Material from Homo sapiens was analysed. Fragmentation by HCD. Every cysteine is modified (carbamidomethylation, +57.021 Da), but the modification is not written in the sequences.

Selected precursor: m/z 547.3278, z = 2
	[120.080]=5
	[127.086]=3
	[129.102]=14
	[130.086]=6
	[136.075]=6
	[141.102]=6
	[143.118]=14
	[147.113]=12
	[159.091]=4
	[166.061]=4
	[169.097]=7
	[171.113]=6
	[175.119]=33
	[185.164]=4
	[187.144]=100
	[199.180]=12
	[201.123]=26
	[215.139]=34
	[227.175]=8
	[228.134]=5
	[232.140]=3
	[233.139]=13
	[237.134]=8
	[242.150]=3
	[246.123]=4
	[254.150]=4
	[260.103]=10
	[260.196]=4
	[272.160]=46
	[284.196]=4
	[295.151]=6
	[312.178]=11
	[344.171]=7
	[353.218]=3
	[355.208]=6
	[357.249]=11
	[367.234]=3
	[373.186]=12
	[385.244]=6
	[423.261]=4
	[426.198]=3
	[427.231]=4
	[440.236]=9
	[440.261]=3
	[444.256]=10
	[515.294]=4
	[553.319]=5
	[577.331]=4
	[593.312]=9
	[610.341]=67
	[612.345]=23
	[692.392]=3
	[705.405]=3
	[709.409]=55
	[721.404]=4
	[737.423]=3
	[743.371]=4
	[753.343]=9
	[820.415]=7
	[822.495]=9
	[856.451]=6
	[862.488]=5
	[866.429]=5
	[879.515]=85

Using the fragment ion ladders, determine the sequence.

The neutral mass calculated from the precursor m/z 547.3278 and charge 2+ is 1092.641 Da.

The y-ion series, read from the C-terminus, with a start of 19.018 (water plus a proton):
y1 175.119: +156.101 = R
y2 312.178: +137.059 = H
y3 440.236: +128.058 = Q
y4 553.319: +113.083 = L/I
y5 610.341: +57.022 = G
y6 709.409: +99.068 = V
y7 822.495: +113.086 = L/I
y8 879.515: +57.020 = G
Last y ion to MH+: 214.13 = a gap that fits L/I + T (order open)

Beginning at a proton (1.007), read the b ions from the N-terminus:
b2 215.139: +214.132 = a gap that fits L/I + T (order open)
b3 272.160: +57.021 = G
b4 385.244: +113.084 = L/I

These steps get as far as (214.132 Da)GLVGLQHR, leaving the gaps open. Leu and Ile weigh the same, so both are written L.

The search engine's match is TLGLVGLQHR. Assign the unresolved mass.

214.132: TL, 214.132 by calculation
Whole peptide: calculated 1092.640 Da, measured 1092.641.

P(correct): 0.99
Annotated peaks: y_1+ = 175.119, y_2+ = 312.178, y_3+ = 440.236, y_4+ = 553.319, y_5+ = 610.341, y_6+ = 709.409, y_6++ = 355.208, y_7+ = 822.495, y_8+ = 879.515, y_8++ = 440.261, b_2+ = 215.139, b_3+ = 272.160, b_4+ = 385.244, y_2-NH3+ = 295.151, y_5-NH3+ = 593.312, y_8-NH3+ = 862.488, b_3-H2O+ = 254.150, b_4-H2O+ = 367.234, a_2+ = 187.144, a_4+ = 357.249, internal-LG-CO = 143.118, internal-LG = 171.113, internal-LQ = 242.150, internal-LGL = 284.196